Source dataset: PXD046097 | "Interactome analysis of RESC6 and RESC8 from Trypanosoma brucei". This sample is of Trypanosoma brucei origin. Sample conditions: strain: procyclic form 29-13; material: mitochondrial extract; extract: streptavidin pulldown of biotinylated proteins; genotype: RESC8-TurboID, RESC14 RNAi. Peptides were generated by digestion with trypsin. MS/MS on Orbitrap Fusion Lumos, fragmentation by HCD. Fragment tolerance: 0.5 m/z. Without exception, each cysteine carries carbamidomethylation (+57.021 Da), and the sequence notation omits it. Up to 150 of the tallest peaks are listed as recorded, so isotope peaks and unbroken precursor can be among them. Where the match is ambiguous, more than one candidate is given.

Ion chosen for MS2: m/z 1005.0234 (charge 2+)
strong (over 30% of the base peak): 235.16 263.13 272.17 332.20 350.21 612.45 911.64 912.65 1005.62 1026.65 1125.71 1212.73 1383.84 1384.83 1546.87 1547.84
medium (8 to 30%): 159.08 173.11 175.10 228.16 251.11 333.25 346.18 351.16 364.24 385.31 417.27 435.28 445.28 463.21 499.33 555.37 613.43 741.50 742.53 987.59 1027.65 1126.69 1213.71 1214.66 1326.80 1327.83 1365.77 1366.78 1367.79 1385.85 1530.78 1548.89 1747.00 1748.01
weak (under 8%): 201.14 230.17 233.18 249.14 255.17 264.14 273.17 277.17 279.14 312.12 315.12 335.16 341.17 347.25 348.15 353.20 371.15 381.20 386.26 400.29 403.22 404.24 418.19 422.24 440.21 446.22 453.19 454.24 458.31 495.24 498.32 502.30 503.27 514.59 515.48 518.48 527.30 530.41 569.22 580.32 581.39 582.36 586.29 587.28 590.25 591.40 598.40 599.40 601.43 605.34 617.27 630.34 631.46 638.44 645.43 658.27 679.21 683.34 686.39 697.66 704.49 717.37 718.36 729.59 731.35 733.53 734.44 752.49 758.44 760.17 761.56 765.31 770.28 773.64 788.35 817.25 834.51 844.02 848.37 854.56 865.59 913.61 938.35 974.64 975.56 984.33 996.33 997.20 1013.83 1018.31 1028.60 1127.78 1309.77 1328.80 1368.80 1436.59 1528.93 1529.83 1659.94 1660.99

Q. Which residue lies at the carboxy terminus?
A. Arginine, symbol R.

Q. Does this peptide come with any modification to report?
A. Modifications to report: none.

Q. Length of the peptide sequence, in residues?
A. Residue count: 19.

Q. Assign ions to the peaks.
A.
ion	m/z
y1	175.10
y2	272.17
y3	385.31
y4	498.32
y5	555.37
y6	612.45
y7	741.50
y8	854.56
y9	911.64
y10	1026.65
y11	1125.71
y12	1212.73
y13	1326.80
y14	1383.84
y15	1546.87
y16	1659.94
y17	1747.00
b2	263.13
b3	350.21
b4	463.21
b6	683.34
y2-NH3	255.17
y13-NH3	1309.77
y14-H2O	1365.77
y14-NH3	1366.78
y15-H2O	1528.93
y15-NH3	1529.83
b3-H2O	332.20
b4-H2O	445.28
a2	235.16
a4	435.28
a5	598.40
b3 isotope	351.16
y3 isotope	386.26
b4-H2O isotope	446.22
y6 isotope	613.43
y7 isotope	742.53
y9 isotope	912.65
y10 isotope	1027.65
y11 isotope	1126.69
y12 isotope	1213.71
y13 isotope	1327.83
y14-NH3 isotope	1367.79
y14 isotope	1384.83
y15-NH3 isotope	1530.78
y15 isotope	1547.84
y16 isotope	1660.99
y17 isotope	1748.01

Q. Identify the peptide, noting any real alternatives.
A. VYSLYGNSVDGLEGGILPR
Reliability: confident

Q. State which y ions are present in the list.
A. y1, y2, y3, y4, y5, y6, y7, y8, y9, y10, y11, y12, y13, y14, y15, y16 and y17.

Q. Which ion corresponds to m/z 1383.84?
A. At m/z 1383.84: y14, corresponding to the last 14 residues (GNSVDGLEGGILPR), charge 1+.

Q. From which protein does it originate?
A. Kinesin-like protein, putative (Tb11.01.2530, Q383K3), residues 118 to 136.